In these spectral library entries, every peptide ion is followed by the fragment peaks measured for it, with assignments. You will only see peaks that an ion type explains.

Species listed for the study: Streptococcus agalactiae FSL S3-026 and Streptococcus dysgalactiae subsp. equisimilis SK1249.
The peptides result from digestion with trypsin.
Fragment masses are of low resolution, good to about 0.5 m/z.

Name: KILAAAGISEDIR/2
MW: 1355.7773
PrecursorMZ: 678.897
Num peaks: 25
288.16 65 y(2)
426.29 7 b(4)
497.38 15 b(5)
532.28 6 y(4)
568.44 24 b(6)
569.48 7 b(6)+i
619.35 21 y(5)
732.49 7 y(6)
738.50 18 b(8)
739.54 6 b(8)+i
789.42 35 y(7)
790.45 18 y(7)+i
825.58 7 b(9)
860.43 25 y(8)
861.46 9 y(8)+i
931.49 19 y(9)
932.48 10 y(9)+i
1002.54 15 y(10)
1003.54 9 y(10)+i
1069.59 100 b(11)
1070.59 50 b(11)+i
1115.60 23 y(11)
1116.60 14 y(11)+i
1228.68 10 y(12)
1229.67 6 y(12)+i
P(correct): 0.99